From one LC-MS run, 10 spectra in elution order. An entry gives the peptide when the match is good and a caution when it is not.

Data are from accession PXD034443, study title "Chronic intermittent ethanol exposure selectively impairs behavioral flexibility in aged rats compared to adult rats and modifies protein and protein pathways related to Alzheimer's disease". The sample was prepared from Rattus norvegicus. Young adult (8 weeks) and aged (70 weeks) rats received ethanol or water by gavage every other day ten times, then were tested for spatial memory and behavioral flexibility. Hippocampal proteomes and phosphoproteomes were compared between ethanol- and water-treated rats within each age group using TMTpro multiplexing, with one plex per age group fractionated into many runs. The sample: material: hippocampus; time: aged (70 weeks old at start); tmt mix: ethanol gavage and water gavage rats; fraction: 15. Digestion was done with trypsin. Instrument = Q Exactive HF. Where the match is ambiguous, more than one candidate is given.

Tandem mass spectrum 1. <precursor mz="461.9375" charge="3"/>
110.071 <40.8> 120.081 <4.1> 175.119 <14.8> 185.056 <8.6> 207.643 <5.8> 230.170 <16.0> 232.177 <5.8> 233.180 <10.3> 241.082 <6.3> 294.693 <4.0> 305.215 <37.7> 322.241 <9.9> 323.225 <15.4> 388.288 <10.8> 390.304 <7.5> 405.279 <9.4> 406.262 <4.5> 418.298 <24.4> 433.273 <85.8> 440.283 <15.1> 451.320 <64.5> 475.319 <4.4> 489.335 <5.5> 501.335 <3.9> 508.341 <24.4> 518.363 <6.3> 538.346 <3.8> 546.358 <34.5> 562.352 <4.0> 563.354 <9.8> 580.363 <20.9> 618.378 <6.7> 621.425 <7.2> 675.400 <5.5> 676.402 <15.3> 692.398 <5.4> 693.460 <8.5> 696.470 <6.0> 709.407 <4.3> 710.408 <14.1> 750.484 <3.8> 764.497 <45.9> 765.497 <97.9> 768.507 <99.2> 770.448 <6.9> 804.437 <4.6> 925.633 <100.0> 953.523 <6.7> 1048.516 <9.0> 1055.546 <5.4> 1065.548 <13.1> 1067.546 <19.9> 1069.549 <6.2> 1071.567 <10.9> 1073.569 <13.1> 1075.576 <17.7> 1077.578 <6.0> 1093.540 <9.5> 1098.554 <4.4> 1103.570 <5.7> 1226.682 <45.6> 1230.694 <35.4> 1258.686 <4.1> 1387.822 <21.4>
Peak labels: 305.215 (intact tag), 390.304 (a1+), 418.298 (b1+), 451.320 (y1+), 475.319 (b2+), 562.352 (y2-H2O+), 580.363 (y2+), 675.400 (b4+), 692.398 (precursor++), 709.407 (y3+), 804.437 (b5+)
Candidate sequences:
  (tmtpro)-LGEAEEK(tmtpro) (prob. 70%)
  something else (prob. 30%)

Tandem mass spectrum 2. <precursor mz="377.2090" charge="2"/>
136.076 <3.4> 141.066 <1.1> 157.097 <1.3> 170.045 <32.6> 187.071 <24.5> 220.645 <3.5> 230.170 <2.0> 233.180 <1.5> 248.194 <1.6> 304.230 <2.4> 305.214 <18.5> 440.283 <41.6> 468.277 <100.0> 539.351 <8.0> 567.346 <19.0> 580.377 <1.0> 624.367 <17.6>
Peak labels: no ion series assigned
Candidate sequences: no confident match

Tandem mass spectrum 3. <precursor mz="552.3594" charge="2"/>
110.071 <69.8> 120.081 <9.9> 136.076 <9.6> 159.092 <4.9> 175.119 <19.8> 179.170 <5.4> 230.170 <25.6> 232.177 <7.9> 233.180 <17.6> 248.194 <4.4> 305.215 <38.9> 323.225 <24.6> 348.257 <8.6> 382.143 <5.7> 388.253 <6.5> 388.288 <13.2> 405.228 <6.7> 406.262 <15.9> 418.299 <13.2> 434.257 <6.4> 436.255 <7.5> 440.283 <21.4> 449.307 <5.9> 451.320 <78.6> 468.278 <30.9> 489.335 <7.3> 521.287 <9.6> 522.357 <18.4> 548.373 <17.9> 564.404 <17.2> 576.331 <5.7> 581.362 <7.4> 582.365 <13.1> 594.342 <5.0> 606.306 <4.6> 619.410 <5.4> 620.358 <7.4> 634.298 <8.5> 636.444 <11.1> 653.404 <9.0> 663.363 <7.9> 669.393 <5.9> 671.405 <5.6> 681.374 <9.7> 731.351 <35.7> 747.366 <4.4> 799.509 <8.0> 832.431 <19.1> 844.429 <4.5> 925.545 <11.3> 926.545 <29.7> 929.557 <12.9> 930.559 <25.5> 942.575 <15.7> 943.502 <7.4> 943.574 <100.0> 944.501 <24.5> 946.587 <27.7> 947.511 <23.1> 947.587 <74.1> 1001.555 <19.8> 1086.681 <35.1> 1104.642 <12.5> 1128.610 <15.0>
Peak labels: no ion series assigned
Candidate sequences: unknown

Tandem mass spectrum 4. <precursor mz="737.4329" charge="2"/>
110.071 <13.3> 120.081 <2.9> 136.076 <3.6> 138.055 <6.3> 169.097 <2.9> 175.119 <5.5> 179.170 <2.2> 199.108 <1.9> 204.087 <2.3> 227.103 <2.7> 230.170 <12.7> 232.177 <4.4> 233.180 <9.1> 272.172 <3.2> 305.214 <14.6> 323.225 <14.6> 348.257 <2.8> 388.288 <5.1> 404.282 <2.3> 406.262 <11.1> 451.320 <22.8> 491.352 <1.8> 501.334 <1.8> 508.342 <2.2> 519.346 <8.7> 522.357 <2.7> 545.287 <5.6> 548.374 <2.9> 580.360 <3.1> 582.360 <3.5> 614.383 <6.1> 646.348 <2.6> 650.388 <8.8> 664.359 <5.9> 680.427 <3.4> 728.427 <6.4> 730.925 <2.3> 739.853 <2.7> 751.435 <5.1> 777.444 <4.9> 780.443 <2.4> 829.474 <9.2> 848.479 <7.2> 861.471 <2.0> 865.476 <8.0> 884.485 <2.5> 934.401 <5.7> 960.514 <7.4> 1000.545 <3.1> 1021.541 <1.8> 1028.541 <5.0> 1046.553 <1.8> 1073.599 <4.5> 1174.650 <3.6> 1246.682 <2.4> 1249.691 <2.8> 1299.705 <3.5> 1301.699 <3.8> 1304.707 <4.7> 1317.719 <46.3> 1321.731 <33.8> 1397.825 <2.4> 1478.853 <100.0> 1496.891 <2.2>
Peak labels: no ion series assigned
Candidate sequences: no confident match

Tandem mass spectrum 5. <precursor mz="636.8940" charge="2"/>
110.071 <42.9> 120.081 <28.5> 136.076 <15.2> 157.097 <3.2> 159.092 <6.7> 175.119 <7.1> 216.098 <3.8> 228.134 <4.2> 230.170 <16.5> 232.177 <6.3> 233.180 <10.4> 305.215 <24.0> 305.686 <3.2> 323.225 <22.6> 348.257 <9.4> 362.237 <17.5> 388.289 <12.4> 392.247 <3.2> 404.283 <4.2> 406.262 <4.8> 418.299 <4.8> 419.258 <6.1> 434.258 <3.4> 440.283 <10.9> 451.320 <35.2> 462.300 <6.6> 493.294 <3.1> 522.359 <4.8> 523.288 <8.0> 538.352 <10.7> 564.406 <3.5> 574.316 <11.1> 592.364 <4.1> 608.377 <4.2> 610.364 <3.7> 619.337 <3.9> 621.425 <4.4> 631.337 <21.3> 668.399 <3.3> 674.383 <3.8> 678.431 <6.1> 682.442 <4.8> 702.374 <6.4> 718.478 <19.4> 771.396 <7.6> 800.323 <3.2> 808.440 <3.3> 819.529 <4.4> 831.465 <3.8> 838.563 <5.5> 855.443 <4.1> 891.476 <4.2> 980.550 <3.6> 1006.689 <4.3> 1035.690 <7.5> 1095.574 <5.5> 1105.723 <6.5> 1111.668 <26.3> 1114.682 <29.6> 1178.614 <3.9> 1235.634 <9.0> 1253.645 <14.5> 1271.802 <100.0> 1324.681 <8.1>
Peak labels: no ion series assigned
Candidate sequences: no confident match

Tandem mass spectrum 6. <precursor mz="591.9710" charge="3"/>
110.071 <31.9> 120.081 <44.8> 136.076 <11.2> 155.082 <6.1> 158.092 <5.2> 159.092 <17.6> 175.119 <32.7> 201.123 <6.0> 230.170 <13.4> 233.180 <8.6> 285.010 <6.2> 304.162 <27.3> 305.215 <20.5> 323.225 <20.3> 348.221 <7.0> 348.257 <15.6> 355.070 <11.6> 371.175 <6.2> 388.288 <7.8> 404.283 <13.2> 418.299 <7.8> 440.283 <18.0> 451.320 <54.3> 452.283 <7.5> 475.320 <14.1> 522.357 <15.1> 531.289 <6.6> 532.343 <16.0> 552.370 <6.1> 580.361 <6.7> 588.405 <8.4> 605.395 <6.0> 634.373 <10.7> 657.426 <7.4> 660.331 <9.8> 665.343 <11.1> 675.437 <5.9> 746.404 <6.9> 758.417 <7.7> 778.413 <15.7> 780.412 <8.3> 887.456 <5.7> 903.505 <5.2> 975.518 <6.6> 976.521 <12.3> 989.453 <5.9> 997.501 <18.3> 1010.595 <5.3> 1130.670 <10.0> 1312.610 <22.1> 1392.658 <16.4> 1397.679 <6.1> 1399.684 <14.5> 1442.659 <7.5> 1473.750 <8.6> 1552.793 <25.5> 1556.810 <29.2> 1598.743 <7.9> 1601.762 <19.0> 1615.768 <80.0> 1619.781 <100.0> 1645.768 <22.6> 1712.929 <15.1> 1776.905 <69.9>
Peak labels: no ion series assigned
Candidate sequences: no confident match

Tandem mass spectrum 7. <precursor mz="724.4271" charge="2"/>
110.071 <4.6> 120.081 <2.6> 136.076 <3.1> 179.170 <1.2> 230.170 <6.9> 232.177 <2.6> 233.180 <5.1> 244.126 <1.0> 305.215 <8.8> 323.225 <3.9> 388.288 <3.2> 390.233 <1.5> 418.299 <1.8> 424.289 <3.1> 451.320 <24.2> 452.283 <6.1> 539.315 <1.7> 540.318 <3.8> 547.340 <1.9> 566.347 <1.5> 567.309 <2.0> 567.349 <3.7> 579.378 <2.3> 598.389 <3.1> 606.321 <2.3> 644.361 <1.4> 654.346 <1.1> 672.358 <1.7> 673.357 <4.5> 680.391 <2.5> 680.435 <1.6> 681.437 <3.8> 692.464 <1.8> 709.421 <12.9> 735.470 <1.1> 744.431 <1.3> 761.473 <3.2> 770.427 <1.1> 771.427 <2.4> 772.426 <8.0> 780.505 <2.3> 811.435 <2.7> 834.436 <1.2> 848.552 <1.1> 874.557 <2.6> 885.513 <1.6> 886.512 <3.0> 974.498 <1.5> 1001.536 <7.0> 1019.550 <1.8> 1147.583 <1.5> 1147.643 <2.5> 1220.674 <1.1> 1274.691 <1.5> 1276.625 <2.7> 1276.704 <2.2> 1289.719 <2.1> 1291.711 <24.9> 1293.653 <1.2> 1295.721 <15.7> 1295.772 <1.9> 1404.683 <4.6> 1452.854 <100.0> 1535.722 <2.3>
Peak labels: no ion series assigned
Candidate sequences: no peptide assigned

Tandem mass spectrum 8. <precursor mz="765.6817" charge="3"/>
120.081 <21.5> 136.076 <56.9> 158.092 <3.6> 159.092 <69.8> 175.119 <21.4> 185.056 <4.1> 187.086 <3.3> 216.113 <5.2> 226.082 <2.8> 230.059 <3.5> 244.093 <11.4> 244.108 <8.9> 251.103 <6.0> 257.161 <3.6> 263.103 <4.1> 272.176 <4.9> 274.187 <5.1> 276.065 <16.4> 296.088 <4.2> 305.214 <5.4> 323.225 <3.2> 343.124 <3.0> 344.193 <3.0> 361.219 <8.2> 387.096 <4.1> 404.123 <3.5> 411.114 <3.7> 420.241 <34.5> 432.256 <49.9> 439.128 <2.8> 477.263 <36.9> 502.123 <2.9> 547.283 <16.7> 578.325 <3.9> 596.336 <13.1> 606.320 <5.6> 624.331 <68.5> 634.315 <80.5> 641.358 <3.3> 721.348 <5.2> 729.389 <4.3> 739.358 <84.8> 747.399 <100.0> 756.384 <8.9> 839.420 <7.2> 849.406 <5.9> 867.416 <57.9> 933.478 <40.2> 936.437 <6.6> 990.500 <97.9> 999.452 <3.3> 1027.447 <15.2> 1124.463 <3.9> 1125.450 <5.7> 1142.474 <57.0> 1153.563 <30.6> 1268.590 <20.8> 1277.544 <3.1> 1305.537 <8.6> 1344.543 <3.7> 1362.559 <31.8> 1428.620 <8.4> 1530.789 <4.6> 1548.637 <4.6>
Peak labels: no ion series assigned
Candidate sequences: no peptide assigned

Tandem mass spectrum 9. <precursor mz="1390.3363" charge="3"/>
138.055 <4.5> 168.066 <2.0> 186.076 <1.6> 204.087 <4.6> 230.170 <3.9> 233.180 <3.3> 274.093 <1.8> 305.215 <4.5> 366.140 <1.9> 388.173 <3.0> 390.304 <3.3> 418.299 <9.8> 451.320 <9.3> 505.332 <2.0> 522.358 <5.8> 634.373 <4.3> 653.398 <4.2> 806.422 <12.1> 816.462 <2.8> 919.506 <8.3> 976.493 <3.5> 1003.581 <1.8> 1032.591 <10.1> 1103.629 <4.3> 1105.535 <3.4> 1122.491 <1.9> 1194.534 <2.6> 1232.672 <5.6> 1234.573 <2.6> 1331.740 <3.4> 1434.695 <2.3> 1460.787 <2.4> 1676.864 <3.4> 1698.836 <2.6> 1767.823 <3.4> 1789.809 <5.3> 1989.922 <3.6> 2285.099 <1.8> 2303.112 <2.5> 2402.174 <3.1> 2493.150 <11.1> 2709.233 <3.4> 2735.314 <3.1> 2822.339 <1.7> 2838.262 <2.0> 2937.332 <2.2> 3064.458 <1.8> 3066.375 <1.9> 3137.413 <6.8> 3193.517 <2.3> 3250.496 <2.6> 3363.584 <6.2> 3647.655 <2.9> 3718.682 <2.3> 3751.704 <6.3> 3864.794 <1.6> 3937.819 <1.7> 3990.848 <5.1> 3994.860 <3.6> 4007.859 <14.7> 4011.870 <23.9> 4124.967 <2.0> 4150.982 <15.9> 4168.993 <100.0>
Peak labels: no ion series assigned
Candidate sequences: unidentified

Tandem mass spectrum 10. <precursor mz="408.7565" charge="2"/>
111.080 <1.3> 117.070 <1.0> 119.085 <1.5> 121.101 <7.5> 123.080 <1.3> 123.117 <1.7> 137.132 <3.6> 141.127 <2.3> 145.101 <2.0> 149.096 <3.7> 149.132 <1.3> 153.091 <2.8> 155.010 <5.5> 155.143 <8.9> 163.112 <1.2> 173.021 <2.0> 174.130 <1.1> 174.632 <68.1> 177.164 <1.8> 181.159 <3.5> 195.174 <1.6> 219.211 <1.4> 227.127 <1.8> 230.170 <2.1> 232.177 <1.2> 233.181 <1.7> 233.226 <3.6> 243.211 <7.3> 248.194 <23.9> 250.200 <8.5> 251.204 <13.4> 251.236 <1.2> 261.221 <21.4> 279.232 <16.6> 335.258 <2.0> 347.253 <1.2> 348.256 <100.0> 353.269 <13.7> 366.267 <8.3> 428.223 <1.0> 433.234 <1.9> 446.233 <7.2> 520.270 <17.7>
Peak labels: no ion series assigned
Candidate sequences: no reliable match